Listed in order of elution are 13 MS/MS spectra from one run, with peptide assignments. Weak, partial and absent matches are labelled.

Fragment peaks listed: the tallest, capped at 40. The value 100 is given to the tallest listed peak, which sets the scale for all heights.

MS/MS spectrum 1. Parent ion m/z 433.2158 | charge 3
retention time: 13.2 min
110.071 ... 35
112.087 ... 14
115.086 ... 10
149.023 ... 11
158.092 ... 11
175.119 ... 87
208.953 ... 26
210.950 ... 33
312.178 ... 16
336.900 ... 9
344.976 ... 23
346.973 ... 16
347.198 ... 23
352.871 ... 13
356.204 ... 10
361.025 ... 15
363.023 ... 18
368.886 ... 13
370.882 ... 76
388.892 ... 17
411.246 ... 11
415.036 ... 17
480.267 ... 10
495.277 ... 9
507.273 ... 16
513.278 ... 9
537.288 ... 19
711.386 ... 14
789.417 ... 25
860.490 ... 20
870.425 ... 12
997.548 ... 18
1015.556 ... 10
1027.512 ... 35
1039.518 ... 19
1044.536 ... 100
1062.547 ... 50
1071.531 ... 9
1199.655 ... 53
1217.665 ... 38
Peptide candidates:
  (tmtpro)-SDRGS(ph)VHR [99%]
Error: -0.4 ppm
Order not fixed by the main ion series: S1-D2, R3-S5
Peak annotations:
  175.12 y1
  110.07 imm(H)
  789.42 b5-98
  347.20 y6-98(2+)
  537.29 y5-98
  507.27 b2
  312.18 y2
  112.09 imm(R-17)
  158.09 y1-17
  411.25 y3
  480.27 y4-98
  513.28 b7-98(2+)

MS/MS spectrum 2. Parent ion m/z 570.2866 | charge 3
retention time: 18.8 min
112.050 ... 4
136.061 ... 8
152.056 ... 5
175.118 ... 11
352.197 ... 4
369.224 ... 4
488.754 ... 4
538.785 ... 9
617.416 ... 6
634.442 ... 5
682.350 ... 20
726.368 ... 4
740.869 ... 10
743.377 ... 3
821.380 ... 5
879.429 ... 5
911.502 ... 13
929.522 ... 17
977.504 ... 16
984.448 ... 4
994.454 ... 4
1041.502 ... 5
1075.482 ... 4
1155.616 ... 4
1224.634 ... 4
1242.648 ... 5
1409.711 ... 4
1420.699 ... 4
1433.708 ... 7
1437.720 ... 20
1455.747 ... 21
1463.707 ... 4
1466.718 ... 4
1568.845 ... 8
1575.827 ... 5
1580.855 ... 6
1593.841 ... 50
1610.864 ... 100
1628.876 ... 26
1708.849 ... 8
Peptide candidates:
  (tmtpro)-RRDQS(ph)PESPPR [99%]
Error: +0.1 ppm
Order not fixed by the main ion series: R1-R2, D3-S5, P6-S8
Peak annotations:
  682.35 y6
  929.52 b5-98
  175.12 y1
  1708.85 prec
  617.42 b2
  1242.65 b8-98
  879.43 y8-98
  352.20 y3-17
  1155.62 b7-98
  369.22 y3
  994.45 y9-98

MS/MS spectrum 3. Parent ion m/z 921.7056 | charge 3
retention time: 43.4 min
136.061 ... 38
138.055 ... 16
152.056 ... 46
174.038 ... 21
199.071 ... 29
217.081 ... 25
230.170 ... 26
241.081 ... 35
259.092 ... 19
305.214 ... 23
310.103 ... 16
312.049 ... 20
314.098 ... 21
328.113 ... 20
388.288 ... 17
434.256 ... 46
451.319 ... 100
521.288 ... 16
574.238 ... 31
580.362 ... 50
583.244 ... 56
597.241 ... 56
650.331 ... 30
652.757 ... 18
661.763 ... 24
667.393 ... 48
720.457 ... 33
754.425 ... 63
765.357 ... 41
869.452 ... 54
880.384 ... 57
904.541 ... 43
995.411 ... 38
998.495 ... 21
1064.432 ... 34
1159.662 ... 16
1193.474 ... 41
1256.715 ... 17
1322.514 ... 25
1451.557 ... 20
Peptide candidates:
  (tmtpro)-ESEDDDS(ph)EEESEEDSSEK(tmtpro) [98%]
Error: +0.1 ppm
Order not fixed by the main ion series: S7-E12
Peak annotations:
  451.32 y1
  754.43 y4
  880.38 b5
  869.45 y5
  580.36 y2
  667.39 y3
  434.26 b1
  1193.47 b8-98
  765.36 b4
  995.41 b6
  241.08 int(EE-18)
  1064.43 b7-98
  650.33 b3
  199.07 int(SE-18)
  1322.51 b9-98
  217.08 int(SE)
  305.21 intact tag
  998.50 y6
  1451.56 b10-98
  259.09 int(EE)
  521.29 b2

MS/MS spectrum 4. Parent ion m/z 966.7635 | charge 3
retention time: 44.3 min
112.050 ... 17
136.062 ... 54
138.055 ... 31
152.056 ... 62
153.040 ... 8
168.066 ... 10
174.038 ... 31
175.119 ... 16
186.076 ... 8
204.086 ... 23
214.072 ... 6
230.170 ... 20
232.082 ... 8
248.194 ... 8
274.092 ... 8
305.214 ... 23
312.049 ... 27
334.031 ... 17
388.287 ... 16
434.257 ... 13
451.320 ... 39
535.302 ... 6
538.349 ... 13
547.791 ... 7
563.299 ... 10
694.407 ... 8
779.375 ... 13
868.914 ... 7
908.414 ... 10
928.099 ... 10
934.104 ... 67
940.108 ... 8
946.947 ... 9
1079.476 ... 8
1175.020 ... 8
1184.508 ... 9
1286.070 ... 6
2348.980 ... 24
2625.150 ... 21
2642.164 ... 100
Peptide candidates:
  (tmtpro)-EESEEGNS(ph)AESAAEERDQDK(tmtpro) [45%]
  (tmtpro)-EESEEGNSAES(ph)AAEERDQDK(tmtpro) [45%]
Peak annotations (first sequence):
  934.10 prec-98(3+)
  451.32 y1
  305.21 intact tag
  434.26 b1
  779.38 b4
  908.41 b5
  563.30 b2
  946.95 y15-98(2+)
  694.41 y3
  1079.48 b7
  547.79 y6(2+)
  535.30 a2

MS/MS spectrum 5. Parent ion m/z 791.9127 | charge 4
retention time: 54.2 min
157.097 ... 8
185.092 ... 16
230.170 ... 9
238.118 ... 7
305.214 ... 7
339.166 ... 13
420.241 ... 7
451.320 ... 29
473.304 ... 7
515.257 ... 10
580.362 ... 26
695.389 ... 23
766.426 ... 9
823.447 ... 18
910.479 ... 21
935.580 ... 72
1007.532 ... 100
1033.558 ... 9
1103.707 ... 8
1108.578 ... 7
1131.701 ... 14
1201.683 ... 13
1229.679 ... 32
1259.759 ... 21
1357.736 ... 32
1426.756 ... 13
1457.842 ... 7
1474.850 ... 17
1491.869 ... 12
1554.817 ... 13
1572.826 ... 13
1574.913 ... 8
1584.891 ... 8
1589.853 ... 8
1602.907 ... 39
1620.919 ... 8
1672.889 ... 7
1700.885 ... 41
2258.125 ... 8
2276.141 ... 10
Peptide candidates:
  (tmtpro)-DK(tmtpro)T(ph)PVQSQQPSATTPSGADEK(tmtpro) [99%]
Error: -0.1 ppm
Order not fixed by the main ion series: K2-T3, P4-V5, S7-Q8, P10-T13
Peak annotations:
  1007.53 y7
  935.58 b3-98
  1700.89 b9
  1602.91 b9-98
  1357.74 b6
  1229.68 b5
  451.32 y1
  580.36 y2
  695.39 y3
  1259.76 b6-98
  910.48 y6
  823.45 y5
  1474.85 b8-98
  185.09 int(PS)
  1131.70 b5-98
  1554.82 b8-18
  1201.68 a5
  1572.83 b8
  1426.76 b7-18
  766.43 y4
  1033.56 b3
  157.10 int(PS-28)
  1108.58 y8
  1672.89 a9
  305.21 intact tag
  420.24 b1

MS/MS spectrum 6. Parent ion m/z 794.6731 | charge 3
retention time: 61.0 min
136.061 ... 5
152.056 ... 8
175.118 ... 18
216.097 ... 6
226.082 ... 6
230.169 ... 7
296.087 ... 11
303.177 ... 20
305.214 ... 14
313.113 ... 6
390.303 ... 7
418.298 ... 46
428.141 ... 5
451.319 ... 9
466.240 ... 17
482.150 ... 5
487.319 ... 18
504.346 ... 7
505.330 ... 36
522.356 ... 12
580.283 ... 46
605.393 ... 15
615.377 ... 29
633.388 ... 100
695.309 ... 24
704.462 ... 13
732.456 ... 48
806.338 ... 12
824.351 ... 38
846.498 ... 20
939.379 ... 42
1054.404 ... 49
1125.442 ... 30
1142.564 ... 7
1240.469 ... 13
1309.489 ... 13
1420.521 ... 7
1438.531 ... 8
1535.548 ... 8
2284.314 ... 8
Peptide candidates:
  (tmtpro)-LSQVNES(ph)DADDEDNYGAR [99%]
Error: -0.3 ppm
Order not fixed by the main ion series: E6-S7, G16-A17
Peak annotations:
  633.39 b3
  1054.40 y9
  732.46 b4
  418.30 b1
  580.28 y5
  939.38 y8
  824.35 y7
  505.33 b2
  1125.44 y10
  615.38 b3-18
  695.31 y6
  303.18 y3
  846.50 b5
  175.12 y1
  487.32 b2-18
  466.24 y4
  605.39 a3
  305.21 intact tag
  1309.49 y12-98
  704.46 a4
  1240.47 y11
  806.34 y7-18
  1438.53 y13-98
  390.30 a1
  216.10 int(SQ)

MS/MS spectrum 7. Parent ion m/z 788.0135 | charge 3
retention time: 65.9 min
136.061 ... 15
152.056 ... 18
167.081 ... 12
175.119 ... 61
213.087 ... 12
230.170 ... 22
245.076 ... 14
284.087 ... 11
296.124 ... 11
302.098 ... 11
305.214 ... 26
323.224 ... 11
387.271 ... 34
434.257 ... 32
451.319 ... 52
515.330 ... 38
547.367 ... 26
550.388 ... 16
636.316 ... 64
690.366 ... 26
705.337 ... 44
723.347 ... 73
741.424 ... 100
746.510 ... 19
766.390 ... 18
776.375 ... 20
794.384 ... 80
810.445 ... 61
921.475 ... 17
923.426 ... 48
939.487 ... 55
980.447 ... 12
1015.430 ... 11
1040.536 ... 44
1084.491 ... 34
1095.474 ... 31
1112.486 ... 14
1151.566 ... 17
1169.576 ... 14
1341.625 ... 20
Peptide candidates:
  (tmtpro)-ESDSAEGDETES(ph)PEQLVR [99%]
Error: +0.2 ppm
Order not fixed by the main ion series: S2-D3, E9-S12, P13-E14, L16-V17
Peak annotations:
  741.42 y6
  794.38 b5
  723.35 b4
  636.32 b3
  175.12 y1
  810.45 y7-98
  939.49 y8-98
  923.43 b6
  1040.54 y9-98
  705.34 b4-18
  515.33 y4
  387.27 y3
  434.26 b1
  1095.47 b8
  305.21 intact tag
  1341.63 y12-98
  776.38 b5-18
  766.39 a5
  1169.58 y10-98
  245.08 int(DE)
  980.45 b7
  284.09 int(EGD-18)
  302.10 int(EGD)

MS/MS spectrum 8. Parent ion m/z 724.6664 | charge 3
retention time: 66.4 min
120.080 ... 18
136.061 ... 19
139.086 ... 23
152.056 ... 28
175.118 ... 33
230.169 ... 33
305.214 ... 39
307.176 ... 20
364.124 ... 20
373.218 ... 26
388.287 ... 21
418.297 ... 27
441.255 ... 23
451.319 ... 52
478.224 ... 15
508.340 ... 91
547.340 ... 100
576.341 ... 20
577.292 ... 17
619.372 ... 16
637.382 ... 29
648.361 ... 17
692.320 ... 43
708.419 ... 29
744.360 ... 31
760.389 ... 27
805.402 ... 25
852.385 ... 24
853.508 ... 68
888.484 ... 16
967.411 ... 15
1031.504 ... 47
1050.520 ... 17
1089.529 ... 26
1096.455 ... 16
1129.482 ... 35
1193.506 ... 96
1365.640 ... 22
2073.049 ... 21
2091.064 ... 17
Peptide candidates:
  (tmtpro)-LEPAS(ph)PPEDTSTEVC(cam)R [90%]
Error: -0.2 ppm
Order not fixed by the main ion series: P3-P6, T10-C15
Peak annotations:
  547.34 b2
  1193.51 y10
  305.21 intact tag
  175.12 y1
  418.30 b1
  852.39 y7
  1096.46 y9
  967.41 y8

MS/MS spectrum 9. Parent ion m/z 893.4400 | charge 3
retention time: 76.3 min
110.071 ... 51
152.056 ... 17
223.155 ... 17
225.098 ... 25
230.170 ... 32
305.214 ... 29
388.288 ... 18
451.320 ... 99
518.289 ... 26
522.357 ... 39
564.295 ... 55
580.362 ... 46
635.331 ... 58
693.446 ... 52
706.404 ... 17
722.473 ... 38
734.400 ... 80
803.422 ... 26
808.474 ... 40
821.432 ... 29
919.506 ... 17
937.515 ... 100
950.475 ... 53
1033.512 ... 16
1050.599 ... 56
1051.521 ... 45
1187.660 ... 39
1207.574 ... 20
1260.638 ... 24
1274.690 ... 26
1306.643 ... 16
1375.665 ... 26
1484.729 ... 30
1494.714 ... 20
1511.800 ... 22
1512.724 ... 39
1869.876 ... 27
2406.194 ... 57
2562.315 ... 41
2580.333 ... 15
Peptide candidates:
  (tmtpro)-GSDAVSETSS(ph)VSHIEDLEK(tmtpro) [80%]
  (tmtpro)-GSDAVSETS(ph)SVSHIEDLEK(tmtpro) [15%]
Peak annotations (first sequence):
  937.52 y5
  451.32 y1
  734.40 b5
  635.33 b4
  1050.60 y6
  564.30 b3
  950.48 b7
  693.45 y3
  110.07 imm(H)
  580.36 y2
  1051.52 b8
  808.47 y4
  1187.66 y7
  305.21 intact tag
  821.43 b6
  803.42 b6-18
  1274.69 y8
  225.10 int(SH)
  1207.57 b10-98
  919.51 y5-18
  706.40 a5
  1306.64 b11-98
  1033.51 b8-18

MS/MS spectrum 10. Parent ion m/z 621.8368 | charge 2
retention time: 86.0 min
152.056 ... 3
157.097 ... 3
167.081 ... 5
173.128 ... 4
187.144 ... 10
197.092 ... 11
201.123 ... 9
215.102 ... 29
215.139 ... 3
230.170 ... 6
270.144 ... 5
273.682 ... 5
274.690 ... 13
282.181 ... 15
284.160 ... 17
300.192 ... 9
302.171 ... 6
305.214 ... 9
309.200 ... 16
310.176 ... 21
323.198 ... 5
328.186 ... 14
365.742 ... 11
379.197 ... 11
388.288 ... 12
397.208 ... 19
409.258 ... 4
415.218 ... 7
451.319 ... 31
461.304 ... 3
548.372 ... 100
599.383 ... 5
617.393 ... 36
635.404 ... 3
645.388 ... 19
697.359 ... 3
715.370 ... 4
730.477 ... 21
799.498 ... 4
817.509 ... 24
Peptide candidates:
  (ac)-ATISLS(ph)PK(tmtpro) [99%]
Error: -0.2 ppm
Order not fixed by the main ion series: A1-T2
Peak annotations:
  548.37 y2
  617.39 y3-98
  451.32 y1
  215.10 b2
  817.51 y5-98
  730.48 y4-98
  310.18 b3-18
  397.21 b4-18
  284.16 int(TIS-18)
  328.19 b3
  197.09 b2-18
  365.74 y4-98(2+)
  187.14 int(TI-28)
  300.19 a3
  201.12 int(IS)
  305.21 intact tag
  415.22 b4
  302.17 int(TIS)
  409.26 y5-98(2+)
  173.13 int(IS-28)
  715.37 y3
  215.14 int(TI)
  697.36 y3-18

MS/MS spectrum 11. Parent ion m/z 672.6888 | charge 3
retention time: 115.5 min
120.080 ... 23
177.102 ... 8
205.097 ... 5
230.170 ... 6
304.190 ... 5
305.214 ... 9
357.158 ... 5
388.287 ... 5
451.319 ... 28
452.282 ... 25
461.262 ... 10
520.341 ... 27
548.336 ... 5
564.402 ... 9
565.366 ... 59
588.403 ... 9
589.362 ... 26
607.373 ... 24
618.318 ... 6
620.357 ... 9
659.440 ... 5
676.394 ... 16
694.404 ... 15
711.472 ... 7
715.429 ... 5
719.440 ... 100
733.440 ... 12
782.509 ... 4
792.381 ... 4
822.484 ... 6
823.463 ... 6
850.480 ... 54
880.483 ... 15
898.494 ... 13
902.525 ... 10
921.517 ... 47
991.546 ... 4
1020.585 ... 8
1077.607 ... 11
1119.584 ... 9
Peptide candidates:
  (tmtpro)-FLPGMAVGFSSS(ph)K(tmtpro) [99%]
Error: -0.1 ppm
Order not fixed by the main ion series: P3-G4
Peak annotations:
  719.44 b4
  565.37 b2
  850.48 b5
  921.52 b6
  451.32 y1
  520.34 y2-98
  452.28 b1
  607.37 y3-98
  120.08 imm(F)
  694.40 y4-98
  898.49 y6-98
  1077.61 b8
  305.21 intact tag
  177.10 int(GF-28)
  1020.59 b7
  822.48 a5
  618.32 y2
  205.10 int(GF)
  357.16 int(PGMA)
  304.19 y3-98(2+)
  792.38 y4

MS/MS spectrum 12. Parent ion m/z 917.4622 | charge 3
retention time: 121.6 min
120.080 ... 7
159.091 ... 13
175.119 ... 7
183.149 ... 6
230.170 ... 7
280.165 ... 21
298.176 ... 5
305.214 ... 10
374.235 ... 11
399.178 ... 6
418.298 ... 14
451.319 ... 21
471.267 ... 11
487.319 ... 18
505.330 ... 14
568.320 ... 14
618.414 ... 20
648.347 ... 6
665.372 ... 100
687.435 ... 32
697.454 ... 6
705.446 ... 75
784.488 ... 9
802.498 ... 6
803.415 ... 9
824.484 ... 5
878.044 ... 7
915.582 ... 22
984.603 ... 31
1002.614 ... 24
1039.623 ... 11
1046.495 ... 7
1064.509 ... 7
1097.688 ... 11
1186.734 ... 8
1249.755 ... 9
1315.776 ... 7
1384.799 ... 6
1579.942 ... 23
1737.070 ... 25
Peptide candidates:
  (tmtpro)-LSLSPISLAESWENSS(ph)PPPQAR [75%]
  (tmtpro)-LSLSPISLAESWENS(ph)SPPPQAR [20%]
  (tmtpro)-LSLSPISLAES(ph)WENSSPPPQAR [5%]
Peak annotations (first sequence):
  665.37 y6
  705.45 b4
  687.44 b4-18
  984.60 b7-18
  1002.61 b7
  915.58 b6
  280.17 int(LSP-18)
  618.41 b3
  487.32 b2-18
  418.30 b1
  568.32 y5
  505.33 b2
  159.09 imm(W)
  1097.69 b8-18
  471.27 y4
  305.21 intact tag
  784.49 b5-18
  1186.73 b9
  1064.51 y10-98
  1315.78 b10
  175.12 y1
  802.50 b5
  648.35 y6-17
  1384.80 b11-18
  298.18 int(LSP)

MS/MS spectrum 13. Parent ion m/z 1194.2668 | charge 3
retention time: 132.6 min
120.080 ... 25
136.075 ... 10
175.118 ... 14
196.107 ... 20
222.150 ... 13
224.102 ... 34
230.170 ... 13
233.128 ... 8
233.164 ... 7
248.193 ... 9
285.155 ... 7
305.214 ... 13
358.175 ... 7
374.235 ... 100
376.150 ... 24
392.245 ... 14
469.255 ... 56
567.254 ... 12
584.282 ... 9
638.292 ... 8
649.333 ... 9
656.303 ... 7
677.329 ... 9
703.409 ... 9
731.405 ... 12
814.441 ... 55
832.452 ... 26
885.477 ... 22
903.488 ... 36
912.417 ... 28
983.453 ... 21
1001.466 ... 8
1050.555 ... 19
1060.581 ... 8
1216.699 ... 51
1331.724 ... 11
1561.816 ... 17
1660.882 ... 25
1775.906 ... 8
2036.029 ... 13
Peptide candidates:
  (tmtpro)-S(ph)PPYTAFLGNLPYDVTEDSIK(tmtpro)DFFR [99%]
Error: -1.1 ppm
Order not fixed by the main ion series: S1-A6, F7-L11, P12-Y13, T16-E17, S19-K21
Peak annotations:
  469.26 y3
  1216.70 y7
  903.49 b6-98
  912.42 b5-18
  832.45 b5-98
  120.08 imm(F)
  1660.88 y11
  376.15 int(PYD)
  983.45 b6-18
  1050.56 b7-98
  1561.82 y10
  175.12 y1
  305.21 intact tag
  2036.03 y14
  731.41 b4-98
  567.25 y4-17
  1331.72 y8
  136.08 imm(Y)
  584.28 y4
  677.33 int(PPYTAF)
  1775.91 y12
  1001.47 b6
  358.18 int(PPY)
  285.16 int(LGN)

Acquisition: Species of origin: Mus musculus. Sample details: material: chondrocytes; extract: phosphopeptide enriched (Fe-NTA); fraction: 07. Digestion protease: trypsin. Spectrometer: Orbitrap Fusion Lumos.